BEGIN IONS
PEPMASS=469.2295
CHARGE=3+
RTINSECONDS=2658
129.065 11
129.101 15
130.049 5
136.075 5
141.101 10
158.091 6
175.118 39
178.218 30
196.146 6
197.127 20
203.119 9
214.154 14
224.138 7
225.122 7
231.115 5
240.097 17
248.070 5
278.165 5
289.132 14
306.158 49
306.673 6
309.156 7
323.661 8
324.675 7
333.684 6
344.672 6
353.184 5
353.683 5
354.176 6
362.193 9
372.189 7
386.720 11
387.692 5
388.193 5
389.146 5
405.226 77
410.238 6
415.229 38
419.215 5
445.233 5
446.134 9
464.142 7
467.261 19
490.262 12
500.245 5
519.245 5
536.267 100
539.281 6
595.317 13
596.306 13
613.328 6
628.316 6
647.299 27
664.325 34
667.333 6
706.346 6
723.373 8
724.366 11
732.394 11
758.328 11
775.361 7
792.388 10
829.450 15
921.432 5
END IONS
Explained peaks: 175.118 = y1, 490.262 = y4, 732.394 = y5, 829.450 = y6, 415.229 = y6^2+, 248.070 = b2, 464.142 = b4, 158.091 = y1-NH3, 446.134 = b4-H2O
Candidates, best first:
1. C[Carbamidomethyl]SESIPK[GG]DSLR 99%
Monoisotopic mass: 1404.6667 Da; From protein: Poly [ADP-ribose] polymerase 1 (PARP1, P09874); Location: 24-34; Species: Homo sapiens; Precursor neutral mass: 1404.667 Da; Stretches of unproven order: C1-S2, E3-S4, D8-L10

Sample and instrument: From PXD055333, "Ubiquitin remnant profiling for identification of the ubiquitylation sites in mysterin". Sample organism: Homo sapiens. Sample details: strain: HEK293T; material: cells; genotype: mysterin RZ finger mutant (H4509A) overexpression; extract: K-ε-GG ubiquitin remnant peptide enrichment. Enzymatic digestion was performed using trypsin. Acquisition: HCD on Orbitrap Fusion Lumos.